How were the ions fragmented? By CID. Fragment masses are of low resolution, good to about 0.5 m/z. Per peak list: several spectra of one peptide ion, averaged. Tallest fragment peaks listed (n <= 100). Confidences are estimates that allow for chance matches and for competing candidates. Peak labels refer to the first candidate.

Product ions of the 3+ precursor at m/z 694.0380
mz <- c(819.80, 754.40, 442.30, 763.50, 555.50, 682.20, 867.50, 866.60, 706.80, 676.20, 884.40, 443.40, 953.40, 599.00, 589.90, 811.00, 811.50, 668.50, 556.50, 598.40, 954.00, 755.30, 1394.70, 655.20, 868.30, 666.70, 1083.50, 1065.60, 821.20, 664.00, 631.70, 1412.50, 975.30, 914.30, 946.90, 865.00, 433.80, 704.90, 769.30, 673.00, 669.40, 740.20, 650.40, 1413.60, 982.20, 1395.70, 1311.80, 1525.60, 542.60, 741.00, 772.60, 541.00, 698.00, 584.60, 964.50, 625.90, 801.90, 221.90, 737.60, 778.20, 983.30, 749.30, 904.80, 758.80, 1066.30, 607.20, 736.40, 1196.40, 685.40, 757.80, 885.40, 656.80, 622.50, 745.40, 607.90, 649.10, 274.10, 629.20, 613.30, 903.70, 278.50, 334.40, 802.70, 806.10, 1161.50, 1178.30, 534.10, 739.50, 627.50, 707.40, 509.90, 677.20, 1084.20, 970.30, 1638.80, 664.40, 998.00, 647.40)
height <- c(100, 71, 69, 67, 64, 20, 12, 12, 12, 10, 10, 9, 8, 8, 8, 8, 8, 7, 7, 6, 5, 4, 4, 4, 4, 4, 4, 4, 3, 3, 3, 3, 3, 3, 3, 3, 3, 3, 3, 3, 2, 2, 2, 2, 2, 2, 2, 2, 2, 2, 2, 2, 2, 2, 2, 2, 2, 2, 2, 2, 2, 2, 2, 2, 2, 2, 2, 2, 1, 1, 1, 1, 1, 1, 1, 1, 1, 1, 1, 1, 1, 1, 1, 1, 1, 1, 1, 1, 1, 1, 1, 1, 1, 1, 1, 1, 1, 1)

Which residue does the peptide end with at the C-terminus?
Arginine, symbol R.

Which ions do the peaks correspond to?
y4 (442.30), y5 (555.50), y6 (668.50), y8 (884.40), y12(2+) (664.00), b7 (754.40), b8 (867.50), b10 (1083.50), b12 (1311.80), b13(2+) (706.80), b14(2+) (763.50), b15(2+) (819.80), b18(2+) (953.40), y6-H2O (650.40), y8-H2O (866.60), y10-H2O(2+) (541.00), y11-H2O(2+) (598.40), y16-H2O(2+) (865.00), b10-H2O (1065.60), b11-H2O(2+) (589.90), b13-H2O (1394.70), b13-H2O(2+) (698.00), b15-H2O(2+) (811.00), y4 iso1 (443.40), y5 iso1 (556.50), y6 iso1 (669.40), b7 iso1 (755.30), y8 iso1 (885.40), b13-H2O iso1 (1395.70)

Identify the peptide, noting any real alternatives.
1) LGYSSM(+15.99)VLDTLDTLLPAVR (secure, 99%)